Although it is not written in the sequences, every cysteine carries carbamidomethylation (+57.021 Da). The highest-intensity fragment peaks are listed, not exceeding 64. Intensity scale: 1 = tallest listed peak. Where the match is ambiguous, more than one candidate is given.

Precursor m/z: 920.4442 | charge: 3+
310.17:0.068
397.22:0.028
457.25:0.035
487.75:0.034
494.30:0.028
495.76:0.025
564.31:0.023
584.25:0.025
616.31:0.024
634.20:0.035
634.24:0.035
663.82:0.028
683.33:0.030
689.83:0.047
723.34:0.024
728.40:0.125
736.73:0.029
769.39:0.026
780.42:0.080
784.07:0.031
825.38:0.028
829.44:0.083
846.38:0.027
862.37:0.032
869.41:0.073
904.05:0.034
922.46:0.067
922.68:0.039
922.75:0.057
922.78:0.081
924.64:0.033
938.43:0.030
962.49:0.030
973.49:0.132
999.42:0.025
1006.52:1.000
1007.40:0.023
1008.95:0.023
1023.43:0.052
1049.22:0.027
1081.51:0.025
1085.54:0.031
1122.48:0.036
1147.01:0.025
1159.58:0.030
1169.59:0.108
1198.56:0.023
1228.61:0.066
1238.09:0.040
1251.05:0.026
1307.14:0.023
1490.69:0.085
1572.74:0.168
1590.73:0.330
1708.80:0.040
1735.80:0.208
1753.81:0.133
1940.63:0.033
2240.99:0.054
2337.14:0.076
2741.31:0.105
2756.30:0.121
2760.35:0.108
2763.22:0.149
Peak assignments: 310.17 = y2, 494.30 = y4, 728.40 = b6, 780.42 = y7, 829.44 = b7, 973.49 = b9, 1006.52 = y9, 1159.58 = b10, 1169.59 = y10, 1228.61 = b11-H2O, 1572.74 = b14-H2O, 1590.73 = b14, 1735.80 = b15-H2O, 1753.81 = b15
Peptide matches:
#1 RN[+0.9840]TEILTGSWSDQTYPEGTQAIYK - probable, 85%
Mods: deamidation on N2
Elemental formula: C121H183N31O43
Error: +0.8 ppm
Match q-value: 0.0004
From protein: Complement factor H (CFH, P08603)
Position in protein: 28-51
Neutral mass: 2758.311 Da

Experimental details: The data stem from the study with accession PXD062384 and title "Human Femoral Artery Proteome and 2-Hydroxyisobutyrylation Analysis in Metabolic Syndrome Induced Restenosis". The sample analysed here came from Homo sapiens. The proteins underwent trypsin digestion. These spectra were measured on timsTOF Pro. Fragment peaks have been charge-reduced to 1+ wherever their charge could be determined.